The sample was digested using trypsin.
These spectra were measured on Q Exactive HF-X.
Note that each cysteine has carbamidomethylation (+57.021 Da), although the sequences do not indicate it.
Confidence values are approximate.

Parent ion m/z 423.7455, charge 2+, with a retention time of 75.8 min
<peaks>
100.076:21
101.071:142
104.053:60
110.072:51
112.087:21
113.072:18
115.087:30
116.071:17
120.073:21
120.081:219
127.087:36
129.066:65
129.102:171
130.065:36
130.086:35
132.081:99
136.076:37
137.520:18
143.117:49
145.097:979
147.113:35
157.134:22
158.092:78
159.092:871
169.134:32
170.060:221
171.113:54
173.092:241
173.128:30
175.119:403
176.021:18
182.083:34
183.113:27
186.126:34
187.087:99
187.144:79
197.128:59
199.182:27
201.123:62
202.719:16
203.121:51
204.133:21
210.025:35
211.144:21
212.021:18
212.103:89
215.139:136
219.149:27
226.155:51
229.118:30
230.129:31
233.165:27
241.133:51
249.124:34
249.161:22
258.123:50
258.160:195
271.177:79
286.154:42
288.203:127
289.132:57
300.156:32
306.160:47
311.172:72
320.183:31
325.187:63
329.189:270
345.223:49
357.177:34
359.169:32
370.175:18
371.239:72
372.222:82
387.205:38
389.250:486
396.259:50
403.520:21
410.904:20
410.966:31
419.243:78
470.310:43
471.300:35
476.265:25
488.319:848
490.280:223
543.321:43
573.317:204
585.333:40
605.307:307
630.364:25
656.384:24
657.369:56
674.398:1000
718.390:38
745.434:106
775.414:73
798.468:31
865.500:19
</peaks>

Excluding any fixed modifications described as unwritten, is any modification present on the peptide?
The answer is no.

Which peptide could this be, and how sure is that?
TAWVTLR
Probability correct: 99%

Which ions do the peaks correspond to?
mz,ion
112.087,imm R-17
145.097,a2
158.092,y1-17
159.092,imm W
173.092,b2
173.128,internal-VT-28
175.119,y1
183.113,internal-VT-18
187.144,internal-TL-28
197.128,internal-TL-18
201.123,internal-VT
215.139,internal-TL
230.129,internal-AW-28
258.123,internal-AW
258.160,internal-WV-28
271.177,y2-17
286.154,internal-WV
288.203,y2
329.189,y5-17^2
359.169,b3
371.239,y3-18
372.222,y3-17
387.205,internal-WVT
389.250,y3
470.310,y4-18
488.319,y4
656.384,y5-18
657.369,y5-17
674.398,y5
745.434,y6
Likely also present: AGLDAIMR/2 at m/z 423.73, with b2 129.066, y2 306.160, b4 357.177, y3 419.243, y4 490.280, y5 605.307, y6 718.390, y7 775.414